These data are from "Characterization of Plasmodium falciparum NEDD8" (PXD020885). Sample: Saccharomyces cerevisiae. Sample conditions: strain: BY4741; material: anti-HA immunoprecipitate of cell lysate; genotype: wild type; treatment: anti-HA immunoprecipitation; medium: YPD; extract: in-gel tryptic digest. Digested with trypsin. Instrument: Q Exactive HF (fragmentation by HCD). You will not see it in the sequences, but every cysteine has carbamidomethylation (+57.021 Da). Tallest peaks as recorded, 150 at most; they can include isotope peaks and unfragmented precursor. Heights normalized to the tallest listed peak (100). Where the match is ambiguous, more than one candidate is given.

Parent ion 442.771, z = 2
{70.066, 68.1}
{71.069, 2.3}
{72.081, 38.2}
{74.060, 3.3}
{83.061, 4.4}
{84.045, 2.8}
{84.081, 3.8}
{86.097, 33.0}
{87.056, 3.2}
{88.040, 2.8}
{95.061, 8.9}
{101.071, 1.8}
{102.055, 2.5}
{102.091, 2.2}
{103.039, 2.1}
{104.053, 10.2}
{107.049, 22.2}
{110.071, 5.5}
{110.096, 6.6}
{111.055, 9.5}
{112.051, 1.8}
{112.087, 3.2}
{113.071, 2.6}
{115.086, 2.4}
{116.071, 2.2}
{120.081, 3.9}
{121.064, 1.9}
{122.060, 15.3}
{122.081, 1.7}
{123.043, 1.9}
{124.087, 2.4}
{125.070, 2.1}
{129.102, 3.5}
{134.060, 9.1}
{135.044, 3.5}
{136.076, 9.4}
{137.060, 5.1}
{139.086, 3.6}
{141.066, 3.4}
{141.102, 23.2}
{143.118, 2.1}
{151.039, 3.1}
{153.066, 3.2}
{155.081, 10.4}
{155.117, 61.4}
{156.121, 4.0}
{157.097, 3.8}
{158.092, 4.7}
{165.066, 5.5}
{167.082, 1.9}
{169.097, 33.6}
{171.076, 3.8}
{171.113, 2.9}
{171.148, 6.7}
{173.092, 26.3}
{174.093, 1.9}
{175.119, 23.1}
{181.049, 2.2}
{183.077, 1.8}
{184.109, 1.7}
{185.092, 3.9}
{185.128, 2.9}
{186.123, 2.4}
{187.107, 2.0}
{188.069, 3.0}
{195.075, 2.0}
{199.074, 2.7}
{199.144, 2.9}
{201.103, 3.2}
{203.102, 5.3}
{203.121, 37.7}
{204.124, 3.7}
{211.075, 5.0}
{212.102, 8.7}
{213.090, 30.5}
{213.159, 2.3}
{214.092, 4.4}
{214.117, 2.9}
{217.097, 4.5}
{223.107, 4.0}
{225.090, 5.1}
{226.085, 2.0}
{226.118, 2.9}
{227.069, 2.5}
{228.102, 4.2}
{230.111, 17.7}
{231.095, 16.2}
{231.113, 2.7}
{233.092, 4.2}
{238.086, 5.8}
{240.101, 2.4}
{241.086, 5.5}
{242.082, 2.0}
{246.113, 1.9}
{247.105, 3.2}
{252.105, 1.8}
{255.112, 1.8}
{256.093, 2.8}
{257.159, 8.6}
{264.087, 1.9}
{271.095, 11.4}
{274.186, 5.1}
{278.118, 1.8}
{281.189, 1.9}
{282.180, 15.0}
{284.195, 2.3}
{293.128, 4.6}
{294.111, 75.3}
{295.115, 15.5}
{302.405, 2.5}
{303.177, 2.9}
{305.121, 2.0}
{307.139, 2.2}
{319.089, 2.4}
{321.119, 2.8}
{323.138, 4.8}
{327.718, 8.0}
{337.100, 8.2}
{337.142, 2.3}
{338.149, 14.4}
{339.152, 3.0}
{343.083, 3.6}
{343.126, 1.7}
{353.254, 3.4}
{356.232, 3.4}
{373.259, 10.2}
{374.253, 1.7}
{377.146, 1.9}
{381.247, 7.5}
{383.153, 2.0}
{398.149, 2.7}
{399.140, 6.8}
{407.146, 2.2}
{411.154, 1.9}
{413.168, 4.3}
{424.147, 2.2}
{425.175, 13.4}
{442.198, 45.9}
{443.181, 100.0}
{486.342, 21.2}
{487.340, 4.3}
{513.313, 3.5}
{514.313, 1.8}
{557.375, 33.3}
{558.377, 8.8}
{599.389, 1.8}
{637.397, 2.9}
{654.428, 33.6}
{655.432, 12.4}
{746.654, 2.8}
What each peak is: 175.119 [y1], 274.186 [y2], 373.259 [y3], 486.342 [y4], 557.375 [y5], 654.428 [y6], 327.718 [y6++], 158.092 [y1-NH3], 257.159 [y2-NH3], 356.232 [y3-NH3], 637.397 [y6-NH3], 203.121 [a2], 282.180 [int(PAI)], 284.195 [int(AIV)], 381.247 [int(PAIV)], 70.066 [imm(P)], 72.081 [imm(V)], 86.097 [imm(L/I)], 104.053 [imm(M)], 112.087 [imm(R-NH3)], 71.069 [imm(P) M+1], 204.124 [a2 M+1], 558.377 [y5 M+1], 655.432 [y6 M+1]
Putative peptide: VMPAIVVR (99%)
PTMs: none | Chemical formula: C40H73N11O9S | Theoretical neutral mass: 883.5313 Da | Matched intensity: 31% | Protein: Large ribosomal subunit protein uL14A (RPL23A, P0CX41) | Residues: 73-80 | Observed mass: 883.527 Da | Residues the ladder does not order: V1-M2